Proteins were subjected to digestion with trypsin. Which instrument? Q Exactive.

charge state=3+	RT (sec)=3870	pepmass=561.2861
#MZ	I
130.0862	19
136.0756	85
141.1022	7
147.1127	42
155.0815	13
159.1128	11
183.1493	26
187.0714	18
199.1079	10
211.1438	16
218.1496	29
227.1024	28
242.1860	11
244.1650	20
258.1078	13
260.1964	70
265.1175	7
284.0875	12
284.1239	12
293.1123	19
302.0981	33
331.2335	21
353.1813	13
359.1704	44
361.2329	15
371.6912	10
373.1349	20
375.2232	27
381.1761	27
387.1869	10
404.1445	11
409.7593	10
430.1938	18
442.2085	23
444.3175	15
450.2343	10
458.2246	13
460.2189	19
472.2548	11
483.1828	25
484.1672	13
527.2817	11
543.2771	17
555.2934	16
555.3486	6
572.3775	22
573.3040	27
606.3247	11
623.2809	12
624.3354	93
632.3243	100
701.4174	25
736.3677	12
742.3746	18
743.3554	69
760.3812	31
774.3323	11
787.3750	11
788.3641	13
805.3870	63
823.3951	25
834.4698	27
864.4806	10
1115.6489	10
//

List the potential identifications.
LPFNTYSVQAGEDLK
P(correct): 0.99

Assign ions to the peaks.
y1 at 147.1127 | y2 at 260.1964 | y3 at 375.2232 | y6 at 632.3243 | y7 at 760.3812 | b2 at 211.1438 | b4 at 472.2548 | b5 at 573.3040 | b6 at 736.3677 | b7 at 823.3951 | y1-NH3 at 130.0862 | y2-H2O at 242.1860 | y5-H2O at 543.2771 | y7-H2O at 742.3746 | y7-NH3 at 743.3554 | y7-H2O++ at 371.6912 | b7-H2O at 805.3870 | a2 at 183.1493 | internal-GE at 187.0714 | internal-AGE at 258.1078 | internal-TY at 265.1175 | internal-GED-H2O at 284.0875 | internal-GED at 302.0981 | internal-PFN at 359.1704 | internal-AGED at 373.1349 | internal-PFNT at 460.2189 | internal-PFNTY at 623.2809 | immonium Y at 136.0756